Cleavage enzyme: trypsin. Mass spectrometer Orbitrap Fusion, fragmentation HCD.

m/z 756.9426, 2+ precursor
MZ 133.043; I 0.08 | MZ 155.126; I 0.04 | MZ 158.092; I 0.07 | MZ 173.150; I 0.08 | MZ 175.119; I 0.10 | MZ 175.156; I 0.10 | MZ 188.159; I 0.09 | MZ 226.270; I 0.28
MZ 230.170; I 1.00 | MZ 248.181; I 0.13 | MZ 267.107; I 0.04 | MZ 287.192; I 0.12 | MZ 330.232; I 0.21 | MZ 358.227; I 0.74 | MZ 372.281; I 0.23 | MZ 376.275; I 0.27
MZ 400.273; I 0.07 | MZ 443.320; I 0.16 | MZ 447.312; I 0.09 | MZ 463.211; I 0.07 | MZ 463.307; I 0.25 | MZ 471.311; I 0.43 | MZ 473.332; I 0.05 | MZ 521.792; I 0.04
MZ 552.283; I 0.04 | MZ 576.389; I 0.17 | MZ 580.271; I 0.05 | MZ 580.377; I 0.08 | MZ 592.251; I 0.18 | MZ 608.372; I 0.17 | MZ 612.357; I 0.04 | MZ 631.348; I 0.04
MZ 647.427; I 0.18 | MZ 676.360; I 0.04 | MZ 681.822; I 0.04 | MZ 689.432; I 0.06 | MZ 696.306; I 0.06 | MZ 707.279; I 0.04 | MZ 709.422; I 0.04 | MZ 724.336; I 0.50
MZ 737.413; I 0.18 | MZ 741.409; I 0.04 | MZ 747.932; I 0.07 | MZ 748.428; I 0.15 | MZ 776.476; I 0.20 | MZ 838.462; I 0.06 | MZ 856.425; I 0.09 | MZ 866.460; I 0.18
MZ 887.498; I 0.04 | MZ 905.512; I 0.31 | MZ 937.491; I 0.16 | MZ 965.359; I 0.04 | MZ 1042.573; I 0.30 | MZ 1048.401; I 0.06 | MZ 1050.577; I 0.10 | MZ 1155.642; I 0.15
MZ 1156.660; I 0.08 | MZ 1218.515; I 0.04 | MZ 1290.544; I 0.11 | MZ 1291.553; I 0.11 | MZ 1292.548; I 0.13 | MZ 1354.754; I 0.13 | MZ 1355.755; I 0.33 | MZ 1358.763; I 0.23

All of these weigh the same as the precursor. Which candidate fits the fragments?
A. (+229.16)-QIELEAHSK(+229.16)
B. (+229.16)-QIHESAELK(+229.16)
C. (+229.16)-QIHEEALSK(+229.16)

Choose C, (+229.16)-QIHEEALSK(+229.16).

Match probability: 0.99
Fragment assignments: y1 (376.28), y2 (463.31), y3 (576.39), y4 (647.43), y5 (776.48), y6 (905.51), y7 (1042.57), y7^2 (521.79), y8 (1155.64), b1 (358.23), b2 (471.31), b3 (608.37), b4 (737.41), b5 (866.46), b6 (937.49), b7 (1050.58), y6-H2O (887.50), a1 (330.23), a2 (443.32), a3 (580.38), a4 (709.42), a5 (838.46), precursor-H2O^2 (747.93), precursor-NH3^2 (748.43), HE internal (267.11), intact tag (230.17)